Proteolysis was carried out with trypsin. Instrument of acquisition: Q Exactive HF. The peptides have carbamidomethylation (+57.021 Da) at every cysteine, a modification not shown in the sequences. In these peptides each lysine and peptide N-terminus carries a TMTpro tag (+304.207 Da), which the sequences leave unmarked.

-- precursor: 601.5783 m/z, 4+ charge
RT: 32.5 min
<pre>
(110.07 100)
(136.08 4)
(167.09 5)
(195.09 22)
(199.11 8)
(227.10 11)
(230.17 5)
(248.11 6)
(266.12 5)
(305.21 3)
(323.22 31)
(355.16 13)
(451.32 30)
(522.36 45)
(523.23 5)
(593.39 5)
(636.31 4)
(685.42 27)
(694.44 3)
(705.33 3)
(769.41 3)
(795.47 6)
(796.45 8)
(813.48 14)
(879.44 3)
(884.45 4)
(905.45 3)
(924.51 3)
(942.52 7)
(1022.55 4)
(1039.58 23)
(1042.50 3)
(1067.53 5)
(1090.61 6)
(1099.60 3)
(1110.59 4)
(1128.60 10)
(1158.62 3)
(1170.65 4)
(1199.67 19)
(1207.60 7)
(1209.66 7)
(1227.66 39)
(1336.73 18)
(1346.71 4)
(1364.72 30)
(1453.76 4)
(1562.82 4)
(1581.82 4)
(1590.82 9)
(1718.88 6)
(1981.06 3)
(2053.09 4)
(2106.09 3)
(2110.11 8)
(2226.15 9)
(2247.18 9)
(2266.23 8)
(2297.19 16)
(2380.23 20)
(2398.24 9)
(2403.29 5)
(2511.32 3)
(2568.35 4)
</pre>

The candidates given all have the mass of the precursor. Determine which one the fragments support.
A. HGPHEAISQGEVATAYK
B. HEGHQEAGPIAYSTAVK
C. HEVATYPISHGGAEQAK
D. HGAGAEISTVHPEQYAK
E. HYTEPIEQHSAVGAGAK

D
Matching the b and y ions to the spectrum gives 3 for A, 1 for B, 2 for C, 11 for D and 2 for E.

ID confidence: 99%
What each peak is:
imm. H	110.07
y_2	522.36
b_10	1227.66
y_1	451.32
b_11	1364.72
y_3	685.42
y_6	1039.58
a_10	1199.67
a_11	1336.73
y_4	813.48
int PEQ	355.16
int PE	227.10
b_9	1128.60
b_13	1590.82
y_4-NH3	796.45
int PE-CO	199.11
b_10-H2O	1209.66
y_5	942.52
b_14	1718.88
y_4-H2O	795.47
prec	2403.29
b_9-H2O	1110.59
imm. Y	136.08
a_13	1562.82
b_11-H2O	1346.71
y_6-NH3	1022.55
cleaved tag	305.21
y_5-H2O	924.51
y_7-H2O	1158.62